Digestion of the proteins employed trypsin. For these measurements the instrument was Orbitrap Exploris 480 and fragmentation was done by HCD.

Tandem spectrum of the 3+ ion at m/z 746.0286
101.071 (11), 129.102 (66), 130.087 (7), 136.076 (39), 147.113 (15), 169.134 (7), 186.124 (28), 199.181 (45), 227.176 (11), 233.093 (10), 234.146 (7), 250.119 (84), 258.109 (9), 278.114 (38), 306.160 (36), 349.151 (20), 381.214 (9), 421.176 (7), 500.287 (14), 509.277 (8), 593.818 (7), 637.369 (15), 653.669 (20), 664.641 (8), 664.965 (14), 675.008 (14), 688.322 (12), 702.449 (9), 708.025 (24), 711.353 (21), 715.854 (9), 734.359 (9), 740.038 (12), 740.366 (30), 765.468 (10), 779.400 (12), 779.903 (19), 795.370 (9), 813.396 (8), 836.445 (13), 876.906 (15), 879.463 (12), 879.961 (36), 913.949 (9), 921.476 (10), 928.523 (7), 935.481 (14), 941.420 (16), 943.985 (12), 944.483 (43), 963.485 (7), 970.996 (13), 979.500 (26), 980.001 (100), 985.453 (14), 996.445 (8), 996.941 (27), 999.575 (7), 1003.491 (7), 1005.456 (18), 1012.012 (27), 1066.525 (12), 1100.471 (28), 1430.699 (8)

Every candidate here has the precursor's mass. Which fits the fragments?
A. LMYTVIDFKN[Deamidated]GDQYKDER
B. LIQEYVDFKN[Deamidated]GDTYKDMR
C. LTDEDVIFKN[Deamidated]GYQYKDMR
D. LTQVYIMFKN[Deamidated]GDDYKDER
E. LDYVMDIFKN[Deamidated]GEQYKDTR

B, LIQEYVDFKN[Deamidated]GDTYKDMR.

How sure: high
Matched peaks: 199.181 a2; 136.076 imm. Y; 306.160 y2; 1100.471 y9; 996.941 y16-NH3++; 1005.456 y16++; 941.420 y15++; 876.906 y14++; 985.453 y8; 688.322 y11++; 101.071 imm. Q; 227.176 b2; 795.370 y13++; 996.445 y16-H2O++; 813.396 y6; 421.176 QEY internal